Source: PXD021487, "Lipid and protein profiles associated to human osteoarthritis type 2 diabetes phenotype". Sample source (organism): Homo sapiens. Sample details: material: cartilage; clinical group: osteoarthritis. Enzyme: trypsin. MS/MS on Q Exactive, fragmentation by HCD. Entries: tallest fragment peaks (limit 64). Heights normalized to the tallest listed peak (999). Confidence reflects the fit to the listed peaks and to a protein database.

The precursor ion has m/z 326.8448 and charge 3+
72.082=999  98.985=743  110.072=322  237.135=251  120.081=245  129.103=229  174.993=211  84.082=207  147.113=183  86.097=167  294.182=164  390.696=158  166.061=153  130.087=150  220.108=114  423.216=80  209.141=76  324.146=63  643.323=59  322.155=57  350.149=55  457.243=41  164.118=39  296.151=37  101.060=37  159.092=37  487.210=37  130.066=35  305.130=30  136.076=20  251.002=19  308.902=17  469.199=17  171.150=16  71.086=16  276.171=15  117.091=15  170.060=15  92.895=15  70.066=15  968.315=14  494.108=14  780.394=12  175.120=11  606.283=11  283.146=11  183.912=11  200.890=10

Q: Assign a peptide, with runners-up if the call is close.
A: VVHWYFK - 99%

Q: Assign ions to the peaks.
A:
147.113,y1
294.182,y2
457.243,y3
643.323,y4
780.394,y5
390.696,y5²⁺
129.103,y1-H2O
130.087,y1-NH3
276.171,y2-H2O
171.150,a2
209.141,internal-VH-CO
237.135,internal-VH
296.151,internal-HW-CO
322.155,internal-WY-CO
324.146,internal-HW
350.149,internal-WY
423.216,internal-VHW
487.210,internal-HWY
72.082,immonium V
84.082,immonium K-NH3
110.072,immonium H
120.081,immonium F
136.076,immonium Y
159.092,immonium W